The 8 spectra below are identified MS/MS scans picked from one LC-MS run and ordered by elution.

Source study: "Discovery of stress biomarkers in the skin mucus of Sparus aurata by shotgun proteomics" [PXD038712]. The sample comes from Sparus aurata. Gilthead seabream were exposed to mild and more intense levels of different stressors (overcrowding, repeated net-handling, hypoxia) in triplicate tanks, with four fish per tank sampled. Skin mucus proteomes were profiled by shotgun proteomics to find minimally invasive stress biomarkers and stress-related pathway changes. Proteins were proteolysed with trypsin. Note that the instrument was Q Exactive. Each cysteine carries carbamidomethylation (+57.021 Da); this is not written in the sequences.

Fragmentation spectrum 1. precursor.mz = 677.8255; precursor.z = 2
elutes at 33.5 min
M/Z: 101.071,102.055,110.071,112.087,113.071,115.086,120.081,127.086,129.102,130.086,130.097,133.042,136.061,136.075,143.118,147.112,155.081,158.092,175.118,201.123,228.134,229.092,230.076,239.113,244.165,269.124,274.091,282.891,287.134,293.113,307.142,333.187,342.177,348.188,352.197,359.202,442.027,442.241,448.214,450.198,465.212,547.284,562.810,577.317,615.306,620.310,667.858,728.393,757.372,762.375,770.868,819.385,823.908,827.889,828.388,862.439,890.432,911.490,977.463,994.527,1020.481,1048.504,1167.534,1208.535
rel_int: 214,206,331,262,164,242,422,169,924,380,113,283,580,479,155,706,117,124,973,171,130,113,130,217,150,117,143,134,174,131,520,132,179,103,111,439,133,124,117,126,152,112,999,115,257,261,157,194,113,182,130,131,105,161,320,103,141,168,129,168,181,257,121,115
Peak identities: 147.112 = y1 +K, 307.142 = y2 +C, 465.212 = y4 +SA, 620.310 = y10^2+, 615.306 = b5, 762.375 = b6 +F, 890.432 = b7 +Q, 977.463 = b8 +S, 1048.504 = b9 +A, 1208.535 = b10 +C, 129.102 = y1-H2O, 130.086 = y1-NH3, 862.439 = a7, 269.124 = internal QSA-H2O, 287.134 = internal QSA, 101.071 = immonium Q, 102.055 = immonium E, 112.087 = immonium R-NH3, 120.081 = immonium F, 133.042 = immonium C(cam)
First choice: DRTLEFQSACK [99%]
Mods: only the fixed ones
Monoisotopic mass: 1353.6347 Da
Matched intensity: 38%
Neutral mass: 1353.636 Da
Stretches of unproven order: R2-E5

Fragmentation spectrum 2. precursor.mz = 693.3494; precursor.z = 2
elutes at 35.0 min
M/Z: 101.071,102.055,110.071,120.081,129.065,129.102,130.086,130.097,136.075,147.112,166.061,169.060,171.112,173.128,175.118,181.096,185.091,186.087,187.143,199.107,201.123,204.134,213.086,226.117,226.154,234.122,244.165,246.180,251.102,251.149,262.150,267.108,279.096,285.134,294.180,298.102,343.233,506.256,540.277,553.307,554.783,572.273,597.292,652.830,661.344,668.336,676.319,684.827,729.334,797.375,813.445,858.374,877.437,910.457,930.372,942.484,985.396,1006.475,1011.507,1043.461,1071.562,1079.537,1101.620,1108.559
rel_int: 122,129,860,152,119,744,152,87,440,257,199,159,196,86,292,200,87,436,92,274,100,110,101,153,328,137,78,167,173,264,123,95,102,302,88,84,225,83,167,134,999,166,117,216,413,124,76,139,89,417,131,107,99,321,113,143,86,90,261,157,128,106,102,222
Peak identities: 246.180 = y2 +KV, 343.233 = y3 +P, 1071.562 = y10, 186.087 = b2 +GQ, 930.372 = b9, 1043.461 = b10 +L, 169.060 = b2-NH3, 298.102 = b3-NH3, 684.827 = precursor-NH3^2+, 101.071 = immonium Q, 102.055 = immonium E
First choice: GQEGEADKDLPKV [90%]
Mods: none
Monoisotopic mass: 1384.6834 Da
Matched intensity: 14%
Neutral mass: 1384.684 Da
Stretches of unproven order: G1-Q2, G4-D9, K12-V13
Probably co-isolated: YDPTIEDSYRK (2+), giving 147.112 = y1, 279.096 = b2, 553.307 = y4, 668.336 = y5, 797.375 = y6, 910.457 = y7, 1011.507 = y8, 1108.559 = y9

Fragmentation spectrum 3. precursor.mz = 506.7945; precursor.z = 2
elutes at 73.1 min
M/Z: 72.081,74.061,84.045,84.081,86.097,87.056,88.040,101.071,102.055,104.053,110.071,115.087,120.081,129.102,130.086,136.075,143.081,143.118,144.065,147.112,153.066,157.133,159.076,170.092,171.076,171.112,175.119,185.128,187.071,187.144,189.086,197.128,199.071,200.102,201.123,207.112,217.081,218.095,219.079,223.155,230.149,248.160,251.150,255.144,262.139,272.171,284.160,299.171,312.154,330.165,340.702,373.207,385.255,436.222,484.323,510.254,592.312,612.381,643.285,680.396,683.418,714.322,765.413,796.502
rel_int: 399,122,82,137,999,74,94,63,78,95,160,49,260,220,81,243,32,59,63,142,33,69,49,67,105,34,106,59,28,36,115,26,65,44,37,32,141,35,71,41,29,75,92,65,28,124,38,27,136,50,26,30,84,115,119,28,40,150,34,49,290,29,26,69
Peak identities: 175.119 = y1 +R, 272.171 = y2 +P, 385.255 = y3 +L, 484.323 = y4 +V, 612.381 = y5 +Q, 683.418 = y6 +A, 796.502 = y7 +I, 217.081 = b2 +DT, 330.165 = b3 +I, 255.144 = y2-NH3, 199.071 = b2-H2O, 312.154 = b3-H2O, 88.040 = a1, 189.086 = a2, 157.133 = internal IA-CO, 185.128 = internal IA, 200.102 = internal AQ, 299.171 = internal AQV, 72.081 = immonium V, 74.061 = immonium T, 84.045 = immonium Q-NH3, 86.097 = immonium L/I, 101.071 = immonium Q
First choice: DTIAQVLPR [99%]
Mods: none
Monoisotopic mass: 1011.5713 Da
Matched intensity: 54%
Neutral mass: 1011.574 Da
Stretches of unproven order: D1-T2

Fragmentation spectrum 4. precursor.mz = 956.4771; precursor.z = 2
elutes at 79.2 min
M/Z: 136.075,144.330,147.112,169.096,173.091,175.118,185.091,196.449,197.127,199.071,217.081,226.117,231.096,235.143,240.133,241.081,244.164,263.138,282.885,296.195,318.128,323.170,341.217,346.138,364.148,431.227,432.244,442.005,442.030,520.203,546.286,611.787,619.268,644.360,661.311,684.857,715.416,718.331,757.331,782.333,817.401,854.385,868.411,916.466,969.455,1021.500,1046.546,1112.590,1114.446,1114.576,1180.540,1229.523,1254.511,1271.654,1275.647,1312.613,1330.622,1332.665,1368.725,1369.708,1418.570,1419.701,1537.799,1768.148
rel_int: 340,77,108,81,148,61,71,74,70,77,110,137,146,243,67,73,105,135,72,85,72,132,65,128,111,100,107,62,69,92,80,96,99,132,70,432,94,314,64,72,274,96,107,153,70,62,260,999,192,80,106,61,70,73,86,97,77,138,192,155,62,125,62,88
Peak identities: 147.112 = y1 +K, 432.244 = y4 +DAV, 546.286 = y5 +N, 661.311 = y6 +D, 718.331 = y7 +G, 817.401 = y8 +V, 916.466 = y9 +V, 1112.590 = y11 +PV, 1275.647 = y12 +Y, 1332.665 = y13 +G, 1419.701 = y14 +S, 263.138 = b2 +VY, 619.268 = b6-H2O, 782.333 = b7-H2O, 235.143 = a2, 296.195 = internal PVV, 318.128 = internal TES, 136.075 = immonium Y
First choice: VYTESGYPVVVGDNDAVK [90%]
Mods: none
Monoisotopic mass: 1910.9262 Da
Matched intensity: 42%
Neutral mass: 1910.940 Da
Stretches of unproven order: V1-Y2, T3-E4, P8-V9, D15-V17

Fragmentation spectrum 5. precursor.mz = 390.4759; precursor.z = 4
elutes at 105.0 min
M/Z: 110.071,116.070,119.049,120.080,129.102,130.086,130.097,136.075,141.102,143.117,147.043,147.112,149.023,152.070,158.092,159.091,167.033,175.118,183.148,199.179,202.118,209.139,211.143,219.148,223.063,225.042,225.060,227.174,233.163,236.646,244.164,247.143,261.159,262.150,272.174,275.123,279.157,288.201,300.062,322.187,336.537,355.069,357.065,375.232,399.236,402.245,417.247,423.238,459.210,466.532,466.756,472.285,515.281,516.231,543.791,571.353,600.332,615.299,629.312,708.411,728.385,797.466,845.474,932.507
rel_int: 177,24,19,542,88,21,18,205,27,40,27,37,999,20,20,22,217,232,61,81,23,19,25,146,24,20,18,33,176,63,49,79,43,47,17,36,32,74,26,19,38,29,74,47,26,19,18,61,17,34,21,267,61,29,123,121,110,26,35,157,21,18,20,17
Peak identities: 175.118 = y1 +R, 262.150 = y2 +S, 375.232 = y3 +L, 472.285 = y4 +P, 236.646 = y4^2+, 571.353 = y5 +V, 708.411 = y6 +H, 845.474 = y7 +H, 423.238 = y7^2+, 932.507 = y8 +S, 466.756 = y8^2+, 515.281 = y9^2+ +P, 543.791 = y10^2+ +G, 600.332 = y11^2+ +L, 247.143 = b2 +VF, 158.092 = y1-NH3, 219.148 = a2, 183.148 = internal PL-CO, 199.179 = internal IL-CO, 211.143 = internal PL, 227.174 = internal IL, 233.163 = internal FI-CO, 261.159 = internal FI, 275.123 = internal HH, 459.210 = internal PSHH, 110.071 = immonium H, 120.080 = immonium F
First choice: VFILGPSHHVPLSR [99%]
Mods: none
Monoisotopic mass: 1557.8780 Da
Matched intensity: 53%
Neutral mass: 1557.874 Da
Stretches of unproven order: V1-F2

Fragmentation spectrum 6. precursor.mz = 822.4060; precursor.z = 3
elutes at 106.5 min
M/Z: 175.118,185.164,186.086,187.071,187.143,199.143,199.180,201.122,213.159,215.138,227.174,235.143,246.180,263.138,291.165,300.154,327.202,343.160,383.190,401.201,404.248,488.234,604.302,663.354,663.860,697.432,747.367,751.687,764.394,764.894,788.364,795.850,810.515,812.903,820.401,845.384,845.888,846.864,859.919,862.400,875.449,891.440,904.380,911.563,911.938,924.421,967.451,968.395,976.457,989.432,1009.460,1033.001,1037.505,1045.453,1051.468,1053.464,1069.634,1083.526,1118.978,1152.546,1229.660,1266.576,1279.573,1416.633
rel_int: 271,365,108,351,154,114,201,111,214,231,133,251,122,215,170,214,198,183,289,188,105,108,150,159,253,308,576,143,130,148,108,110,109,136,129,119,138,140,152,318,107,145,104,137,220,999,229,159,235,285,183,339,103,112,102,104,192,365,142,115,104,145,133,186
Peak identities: 747.367 = y6, 862.400 = y7 +D, 1009.460 = y8 +F, 795.850 = y13^2+, 845.384 = y14^2+ +V, 751.687 = y20^3+, 213.159 = b2 +LV, 327.202 = b3 +N, 663.354 = b7, 859.919 = b16^2+, 185.164 = a2, 845.888 = y14^2+ iso1
First choice: LVNAGAHIVGINCHFDPETCLK [90%]
Mods: only the fixed ones
Monoisotopic mass: 2464.1991 Da
Matched intensity: 21%
Neutral mass: 2464.196 Da
Stretches of unproven order: L1-V2, A4-H7, G10-H14, P17-K22

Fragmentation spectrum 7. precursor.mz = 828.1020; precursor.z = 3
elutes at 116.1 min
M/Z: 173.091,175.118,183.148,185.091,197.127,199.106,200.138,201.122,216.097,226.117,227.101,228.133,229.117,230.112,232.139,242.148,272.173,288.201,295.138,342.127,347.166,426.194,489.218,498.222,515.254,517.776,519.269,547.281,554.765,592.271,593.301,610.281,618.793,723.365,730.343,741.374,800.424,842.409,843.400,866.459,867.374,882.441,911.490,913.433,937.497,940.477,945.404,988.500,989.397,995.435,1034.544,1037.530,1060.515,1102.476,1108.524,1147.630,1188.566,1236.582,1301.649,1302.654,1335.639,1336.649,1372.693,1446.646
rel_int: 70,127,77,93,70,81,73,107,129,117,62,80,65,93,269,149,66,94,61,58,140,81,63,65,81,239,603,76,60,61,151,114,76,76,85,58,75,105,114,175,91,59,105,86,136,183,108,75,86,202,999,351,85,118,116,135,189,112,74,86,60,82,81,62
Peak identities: 866.459 = y8, 937.497 = y9 +A, 1034.544 = y10 +P, 517.776 = y10^2+, 1147.630 = y11 +L, 867.374 = b8, 995.435 = b9 +Q, 498.222 = b9^2+, 1108.524 = b10 +I, 554.765 = b10^2+, 1236.582 = b11 +Q, 618.793 = b11^2+, 1335.639 = b12 +V, 226.117 = b2-H2O, 227.101 = b2-NH3, 489.218 = b9-H2O^2+, 610.281 = b11-NH3^2+, 426.194 = internal PAGAE, 1336.649 = b12 iso1
First choice: DKGYSNTTQIQVLPAGAETTLFK [90%]
Mods: none
Monoisotopic mass: 2481.2751 Da
Matched intensity: 37%
Neutral mass: 2481.284 Da
Stretches of unproven order: D1-T8, G16-K23

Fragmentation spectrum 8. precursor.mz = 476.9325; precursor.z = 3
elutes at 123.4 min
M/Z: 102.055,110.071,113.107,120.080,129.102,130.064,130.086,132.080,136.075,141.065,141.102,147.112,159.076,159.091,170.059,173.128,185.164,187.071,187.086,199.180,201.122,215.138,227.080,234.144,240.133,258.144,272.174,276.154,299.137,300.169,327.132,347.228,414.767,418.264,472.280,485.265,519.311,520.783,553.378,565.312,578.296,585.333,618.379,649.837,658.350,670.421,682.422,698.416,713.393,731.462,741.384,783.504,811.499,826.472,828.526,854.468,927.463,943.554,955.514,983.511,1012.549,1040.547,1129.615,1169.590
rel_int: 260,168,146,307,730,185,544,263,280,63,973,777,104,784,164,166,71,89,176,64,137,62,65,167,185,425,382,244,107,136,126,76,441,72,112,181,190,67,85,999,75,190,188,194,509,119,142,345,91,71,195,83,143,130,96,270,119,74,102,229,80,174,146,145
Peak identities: 147.112 = y1 +K, 276.154 = y2 +E, 828.526 = y7, 414.767 = y7^2+, 943.554 = y8 +D, 472.280 = y8^2+, 1129.615 = y10 +GE, 565.312 = y10^2+, 658.350 = y11^2+ +W, 300.169 = b2 +IW, 927.463 = b8, 1040.547 = b9 +L, 129.102 = y1-H2O, 130.086 = y1-NH3, 258.144 = y2-H2O, 698.416 = y6-NH3, 811.499 = y7-NH3, 649.837 = y11-NH3^2+, 272.174 = a2, 1012.549 = a9, 159.076 = internal GE-CO, 187.071 = internal GE, 102.055 = immonium E, 159.091 = immonium W
First choice: IWGEDLRGLIEK [99%]
Mods: none
Monoisotopic mass: 1427.7773 Da
Matched intensity: 55%
Neutral mass: 1427.776 Da
Stretches of unproven order: G3-E4, L6-G8